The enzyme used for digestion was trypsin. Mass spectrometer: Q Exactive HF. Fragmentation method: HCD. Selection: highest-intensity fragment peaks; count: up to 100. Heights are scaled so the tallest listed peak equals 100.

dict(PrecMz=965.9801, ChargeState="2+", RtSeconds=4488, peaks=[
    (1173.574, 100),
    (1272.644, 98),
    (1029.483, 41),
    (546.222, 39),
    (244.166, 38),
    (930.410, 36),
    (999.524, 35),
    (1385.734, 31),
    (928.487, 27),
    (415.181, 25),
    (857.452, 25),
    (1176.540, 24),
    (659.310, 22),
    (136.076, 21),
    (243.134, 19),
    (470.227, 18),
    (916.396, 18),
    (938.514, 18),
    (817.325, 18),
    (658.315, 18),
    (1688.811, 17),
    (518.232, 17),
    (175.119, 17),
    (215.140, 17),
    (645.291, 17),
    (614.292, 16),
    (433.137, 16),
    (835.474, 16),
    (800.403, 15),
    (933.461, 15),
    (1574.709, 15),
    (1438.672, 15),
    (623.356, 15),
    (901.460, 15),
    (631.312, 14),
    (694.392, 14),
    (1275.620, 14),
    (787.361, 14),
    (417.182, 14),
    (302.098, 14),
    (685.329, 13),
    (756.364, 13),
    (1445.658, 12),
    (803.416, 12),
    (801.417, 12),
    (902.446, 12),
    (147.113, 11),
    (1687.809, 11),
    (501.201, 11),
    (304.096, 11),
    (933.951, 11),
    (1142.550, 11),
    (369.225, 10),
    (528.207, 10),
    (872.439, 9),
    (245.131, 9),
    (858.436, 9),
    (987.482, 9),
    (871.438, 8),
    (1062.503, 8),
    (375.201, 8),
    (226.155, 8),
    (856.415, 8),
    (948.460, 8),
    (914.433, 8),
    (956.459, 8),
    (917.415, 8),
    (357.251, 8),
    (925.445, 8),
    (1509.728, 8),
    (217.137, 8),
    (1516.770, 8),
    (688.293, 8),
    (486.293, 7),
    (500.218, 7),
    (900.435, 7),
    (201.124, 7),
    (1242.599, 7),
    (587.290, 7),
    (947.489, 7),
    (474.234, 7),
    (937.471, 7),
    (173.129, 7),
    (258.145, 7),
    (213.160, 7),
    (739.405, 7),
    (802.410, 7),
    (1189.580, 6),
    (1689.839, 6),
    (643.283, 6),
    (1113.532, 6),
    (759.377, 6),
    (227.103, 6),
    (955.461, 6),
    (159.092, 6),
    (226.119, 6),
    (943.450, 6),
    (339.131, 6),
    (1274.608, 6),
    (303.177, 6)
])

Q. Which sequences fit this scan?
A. IEGDMIVC[+71.0371]AAYAHELPK
Estimated confidence: very high

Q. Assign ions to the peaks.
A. 136.076 -> Imm-Y, 147.113 -> y(1), 213.160 -> internal IV, 215.140 -> a(2), 217.137 -> internal MI-CO, 226.155 -> y(2)-H2O, 243.134 -> b(2), 244.166 -> y(2), 245.131 -> internal MI, 302.098 -> internal EGD, 304.096 -> internal GDM, 357.251 -> y(3), 415.181 -> b(4), 417.182 -> internal GDMI, 433.137 -> internal EGDM, 486.293 -> y(4), 518.232 -> a(5), 528.207 -> b(5)-H2O, 546.222 -> b(5), 587.290 -> y(10)++, 623.356 -> y(5), 631.312 -> a(6), 659.310 -> b(6), 694.392 -> y(6), 857.452 -> y(7), 900.435 -> y(16)-H2O++, 928.487 -> y(8), 999.524 -> y(9), 1173.574 -> y(10), 1272.644 -> y(11), 1385.734 -> y(12), 1445.658 -> b(13), 1516.770 -> y(13), 1574.709 -> b(14), 1687.809 -> b(15), 1688.811 -> y(15)

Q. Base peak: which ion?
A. The signal at m/z 1173.574 corresponds to y(10), namely the last 10 residues (CAAYAHELPK), charge 1+.

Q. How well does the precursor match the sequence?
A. Calculated m/z 965.9737 implies an error of +6.6 ppm.

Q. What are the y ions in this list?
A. y1, y2, y3, y4, y5, y6, y7, y8, y9, y10, y11, y12, y13 and y15.

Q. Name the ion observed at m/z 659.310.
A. m/z 659.310: b(6), the first 6 residues (IEGDMI), charge 1+.